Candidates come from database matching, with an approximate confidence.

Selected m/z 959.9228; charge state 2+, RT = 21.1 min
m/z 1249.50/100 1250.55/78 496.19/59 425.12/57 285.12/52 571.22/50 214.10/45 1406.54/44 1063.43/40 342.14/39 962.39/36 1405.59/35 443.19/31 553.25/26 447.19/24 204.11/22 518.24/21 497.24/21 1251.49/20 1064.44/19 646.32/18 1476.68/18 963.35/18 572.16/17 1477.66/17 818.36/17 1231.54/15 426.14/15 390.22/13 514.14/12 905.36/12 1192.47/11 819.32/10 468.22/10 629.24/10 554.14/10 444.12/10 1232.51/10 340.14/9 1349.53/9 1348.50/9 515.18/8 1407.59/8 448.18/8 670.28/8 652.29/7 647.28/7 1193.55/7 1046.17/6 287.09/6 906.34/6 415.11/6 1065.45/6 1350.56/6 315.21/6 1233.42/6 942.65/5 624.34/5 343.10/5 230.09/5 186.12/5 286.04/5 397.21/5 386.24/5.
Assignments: y2 +GK 204.11; y4 +GE 390.22; y5 +G 447.19; y6 +A 518.24; y7 +Q 646.32; y9 +GD 818.36; y10 +S 905.36; y11 +G 962.39; y12 +T 1063.43; y13 +E 1192.47; y14 +G 1249.50; y15 +V 1348.50; y16 +G 1405.59; y17 +A 1476.68; b3 +[+27.9949]-GGA 214.10; b4 +A 285.12; b5 +G 342.14; b6 +T 443.19; b7 +A 514.14; b8 +G 571.22; b9 +V 670.28; y3-H2O 315.21; y7-NH3 629.24; y14-H2O 1231.54; b6-H2O 425.12; b7-H2O 496.19; b8-H2O 553.25; b9-H2O 652.29; a6 415.11; b6-H2O isotope 426.14; b6 isotope 444.12; y5 isotope 448.18; b7-H2O isotope 497.24; b8-H2O isotope 554.14; b8 isotope 572.16; y7 isotope 647.28; y9 isotope 819.32; y10 isotope 906.34; y11 isotope 963.35; y12 isotope 1064.44; y13 isotope 1193.55; y14 isotope 1250.55; y15 isotope 1349.53; y17 isotope 1477.66
Proposed peptide: [+27.9949]-GGAAGTAGVGETGSGDQAGGEGK [85%]
Calculated monoisotopic mass: 1917.8300 Da; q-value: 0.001; Organism: Homo sapiens; Measured neutral mass: 1917.831 Da; Stretches of unproven order: G1-A3, G15-D16, G20-E21, G22-K23

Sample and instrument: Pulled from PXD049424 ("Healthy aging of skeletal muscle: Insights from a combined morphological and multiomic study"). Sampled organism(s): Homo sapiens. Recorded for this sample: material: skeletal muscle biopsy; clinical group: healthy (no neuromuscular disorder); extract: whole tissue protein lysate, tryptic digest. The digesting enzyme was trypsin. The instrument was Orbitrap Fusion Lumos, and the fragmentation method was HCD. The fragment scans are low resolution (about ±0.5 m/z).